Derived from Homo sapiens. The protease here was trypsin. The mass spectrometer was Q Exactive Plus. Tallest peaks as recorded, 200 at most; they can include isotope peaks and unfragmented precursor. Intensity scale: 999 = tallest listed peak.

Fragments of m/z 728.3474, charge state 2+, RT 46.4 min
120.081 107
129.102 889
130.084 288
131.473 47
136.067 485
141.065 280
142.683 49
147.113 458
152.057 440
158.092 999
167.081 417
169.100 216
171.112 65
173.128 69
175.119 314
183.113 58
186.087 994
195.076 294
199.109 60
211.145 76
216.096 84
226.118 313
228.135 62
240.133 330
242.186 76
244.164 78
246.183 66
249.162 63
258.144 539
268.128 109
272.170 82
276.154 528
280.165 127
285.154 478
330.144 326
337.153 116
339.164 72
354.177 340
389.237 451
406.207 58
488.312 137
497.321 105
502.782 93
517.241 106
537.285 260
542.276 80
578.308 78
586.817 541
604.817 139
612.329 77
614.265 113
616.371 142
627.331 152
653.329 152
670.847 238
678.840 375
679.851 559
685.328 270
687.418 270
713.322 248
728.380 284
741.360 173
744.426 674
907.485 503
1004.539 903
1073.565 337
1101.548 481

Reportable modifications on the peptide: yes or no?
Yes, list phosphorylation on S4.

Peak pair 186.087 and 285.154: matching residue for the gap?
The gap comes to 99.067. The residue that fits is valine (V), residue mass 99.068.

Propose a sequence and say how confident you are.
NAVS[+79.9663]PYQQVIEK
How sure: 99%

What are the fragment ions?
y1+ +K = 147.113; y2+ +E = 276.154; y3+ +I = 389.237; y4+ +V = 488.312; y5+ +Q = 616.371; y6+ +Q = 744.426; y7+ +Y = 907.485; y8+ +P = 1004.539; y8++ = 502.782; b2+ +NA = 186.087; b3+ +V = 285.154; y1-H2O+ = 129.102; y1-NH3+ = 130.084; y2-H2O+ = 258.144; y9-H3PO4+ = 1073.565; y9-H3PO4++ = 537.285; y10-H3PO4++ = 586.817; b3-NH3+ = 268.128; b4-H3PO4+ = 354.177; a2+ = 158.092; internal AV = 171.112; internal QV = 228.135; internal PYQQ = 517.241

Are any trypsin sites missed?
The peptide contains none.

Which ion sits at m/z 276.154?
The ion y2+ gives the peak at m/z 276.154; it corresponds to the last 2 residues (EK), charge 1+.

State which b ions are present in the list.
b2 and b3.

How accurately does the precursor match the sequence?
We calculate m/z 728.3476, so the error is -0.3 ppm.